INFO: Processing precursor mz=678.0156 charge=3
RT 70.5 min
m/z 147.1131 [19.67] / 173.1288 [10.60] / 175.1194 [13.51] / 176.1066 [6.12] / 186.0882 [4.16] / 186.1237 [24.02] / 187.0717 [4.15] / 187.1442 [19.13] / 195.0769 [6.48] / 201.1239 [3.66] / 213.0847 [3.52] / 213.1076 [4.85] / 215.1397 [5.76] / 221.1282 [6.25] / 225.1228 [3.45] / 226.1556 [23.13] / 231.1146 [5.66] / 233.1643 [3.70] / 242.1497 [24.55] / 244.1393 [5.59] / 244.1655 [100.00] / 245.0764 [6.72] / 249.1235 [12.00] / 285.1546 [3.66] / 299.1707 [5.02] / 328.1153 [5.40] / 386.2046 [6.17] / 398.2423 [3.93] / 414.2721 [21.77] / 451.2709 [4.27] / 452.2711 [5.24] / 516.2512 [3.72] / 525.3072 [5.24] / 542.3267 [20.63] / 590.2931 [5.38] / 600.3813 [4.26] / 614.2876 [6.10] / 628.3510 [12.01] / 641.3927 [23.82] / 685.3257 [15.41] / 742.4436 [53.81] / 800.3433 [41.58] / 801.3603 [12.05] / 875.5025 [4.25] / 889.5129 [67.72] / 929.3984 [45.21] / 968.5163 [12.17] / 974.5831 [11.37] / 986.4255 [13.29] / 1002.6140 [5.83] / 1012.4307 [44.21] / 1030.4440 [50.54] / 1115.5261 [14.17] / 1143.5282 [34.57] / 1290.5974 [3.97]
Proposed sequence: NVRDEADETLFTVQGLPK
Assignment confidence: near certain
Calculated mass: 2031.0273 Da
Precursor error: -1.1 ppm
Cleavages seen: 12 of 17
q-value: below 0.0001
Observed mass: 2031.025 Da
Order taken from the database: N1-E5, G15-L16
Fragment assignments: 147.1131: y1 | 173.1288: TV-CO internal | 186.0882: QG internal | 186.1237: a2 | 187.0717: AD internal | 187.1442: TL-CO internal | 201.1239: TV internal | 215.1397: TL internal | 221.1282: FT-CO internal | 226.1556: y2-H2O | 231.1146: FT-H2O internal | 244.1655: y2 | 245.0764: DE internal | 249.1235: FT internal | 285.1546: VQG internal | 299.1707: QGL internal | 386.2046: TVQG internal | 398.2423: VQGL internal | 414.2721: y4 | 525.3072: y5-NH3 | 542.3267: y5 | 614.2876: b5 | 641.3927: y6 | 685.3257: b6 | 742.4436: y7 | 800.3433: b7 | 889.5129: y8 | 929.3984: b8 | 1002.6140: y9 | 1012.4307: b9-H2O | 1030.4440: b9 | 1115.5261: a10 | 1143.5282: b10 | 1290.5974: b11

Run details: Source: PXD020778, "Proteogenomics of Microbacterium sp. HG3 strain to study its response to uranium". Sample: Microbacterium sp. Conditions of this sample: strain: HG3. Digest: trypsin. Instrument for these spectra: Q Exactive HF.